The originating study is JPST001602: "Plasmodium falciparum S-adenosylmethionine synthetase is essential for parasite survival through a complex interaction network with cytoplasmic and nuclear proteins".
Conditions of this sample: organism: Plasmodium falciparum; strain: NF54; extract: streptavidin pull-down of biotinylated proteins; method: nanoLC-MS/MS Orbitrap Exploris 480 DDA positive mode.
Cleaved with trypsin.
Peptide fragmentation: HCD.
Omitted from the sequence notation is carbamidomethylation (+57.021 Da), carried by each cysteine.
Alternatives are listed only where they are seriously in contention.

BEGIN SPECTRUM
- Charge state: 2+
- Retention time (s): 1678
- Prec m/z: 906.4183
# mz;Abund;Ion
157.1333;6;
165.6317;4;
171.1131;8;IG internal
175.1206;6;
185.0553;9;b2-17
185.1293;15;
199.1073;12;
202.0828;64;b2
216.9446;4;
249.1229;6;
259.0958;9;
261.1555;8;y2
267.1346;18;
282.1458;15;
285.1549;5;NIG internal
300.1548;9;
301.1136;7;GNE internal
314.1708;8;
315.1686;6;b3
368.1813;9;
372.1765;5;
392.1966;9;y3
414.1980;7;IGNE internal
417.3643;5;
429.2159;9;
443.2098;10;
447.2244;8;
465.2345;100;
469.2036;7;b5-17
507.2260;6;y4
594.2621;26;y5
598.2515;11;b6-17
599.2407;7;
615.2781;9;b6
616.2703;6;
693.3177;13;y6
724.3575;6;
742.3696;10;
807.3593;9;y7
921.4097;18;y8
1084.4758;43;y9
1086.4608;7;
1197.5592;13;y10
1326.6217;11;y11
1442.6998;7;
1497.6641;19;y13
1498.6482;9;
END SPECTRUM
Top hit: SNIGNEIYNNVSDMNK
Certainty: 0.99
Elemental formula: C74H118N22O29S | Precursor mass error: +3.6 ppm | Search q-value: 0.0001